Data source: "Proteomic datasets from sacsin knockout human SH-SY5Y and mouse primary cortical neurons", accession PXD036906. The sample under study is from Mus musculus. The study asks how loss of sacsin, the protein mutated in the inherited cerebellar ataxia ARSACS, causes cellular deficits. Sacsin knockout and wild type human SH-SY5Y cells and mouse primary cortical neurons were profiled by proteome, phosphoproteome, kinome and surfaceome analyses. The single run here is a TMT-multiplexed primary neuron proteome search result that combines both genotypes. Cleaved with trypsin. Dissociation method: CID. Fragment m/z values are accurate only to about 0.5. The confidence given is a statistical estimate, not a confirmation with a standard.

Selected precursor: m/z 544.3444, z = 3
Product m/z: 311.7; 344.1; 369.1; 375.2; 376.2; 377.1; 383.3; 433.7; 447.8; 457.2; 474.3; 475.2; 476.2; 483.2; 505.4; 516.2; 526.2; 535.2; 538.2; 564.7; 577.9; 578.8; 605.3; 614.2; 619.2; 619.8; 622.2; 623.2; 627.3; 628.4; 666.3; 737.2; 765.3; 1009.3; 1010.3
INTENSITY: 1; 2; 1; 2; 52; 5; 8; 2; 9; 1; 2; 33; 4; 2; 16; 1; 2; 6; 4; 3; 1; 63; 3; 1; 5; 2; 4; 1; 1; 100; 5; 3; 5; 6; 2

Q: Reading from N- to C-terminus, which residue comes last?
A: K, that is, lysine.

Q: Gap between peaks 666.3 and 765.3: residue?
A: The residue matching the gap of 99.0 is valine (V), residue mass 99.1.

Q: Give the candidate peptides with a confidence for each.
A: (tmt)-LPLIVEDFVK(tmt)
Certainty: very strong

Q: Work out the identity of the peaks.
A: y1 at 376.2, y1 iso1 at 377.1, b5++ at 383.3, y5++ at 433.7, b6++ at 447.8, y2 at 475.2, y2 iso1 at 476.2, b7++ at 505.4, b3-H2O at 535.2, p-H2O+++ at 538.2, b8++ at 578.8, y3-NH3 at 605.3, b9-H2O++ at 619.2, y3 at 622.2, y3 iso1 at 623.2, b9++ at 628.4, b4 at 666.3, y4 at 737.2, b5 at 765.3, b7 at 1009.3, b7 iso1 at 1010.3

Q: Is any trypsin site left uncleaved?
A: There are none.